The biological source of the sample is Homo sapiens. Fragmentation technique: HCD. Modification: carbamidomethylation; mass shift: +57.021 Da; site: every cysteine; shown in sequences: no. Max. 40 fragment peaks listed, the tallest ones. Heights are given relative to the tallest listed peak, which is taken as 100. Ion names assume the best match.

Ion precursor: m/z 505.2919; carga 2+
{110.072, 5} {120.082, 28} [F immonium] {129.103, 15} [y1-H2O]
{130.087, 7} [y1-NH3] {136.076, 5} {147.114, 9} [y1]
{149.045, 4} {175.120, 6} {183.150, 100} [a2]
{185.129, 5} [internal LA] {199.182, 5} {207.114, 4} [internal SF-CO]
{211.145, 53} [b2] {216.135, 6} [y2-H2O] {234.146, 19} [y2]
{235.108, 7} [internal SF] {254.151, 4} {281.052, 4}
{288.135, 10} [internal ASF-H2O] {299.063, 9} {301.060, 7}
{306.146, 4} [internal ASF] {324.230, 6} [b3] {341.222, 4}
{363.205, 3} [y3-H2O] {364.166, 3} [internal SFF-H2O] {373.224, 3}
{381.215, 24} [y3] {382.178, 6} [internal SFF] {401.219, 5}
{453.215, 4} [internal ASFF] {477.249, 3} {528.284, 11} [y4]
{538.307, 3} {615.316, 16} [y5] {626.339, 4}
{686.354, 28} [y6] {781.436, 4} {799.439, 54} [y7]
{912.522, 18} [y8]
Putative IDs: {"PLLASFFSK": "99%"}
Modified residues: none; Formula: C50H76N10O12; Theoretical neutral mass: 1008.5644 Da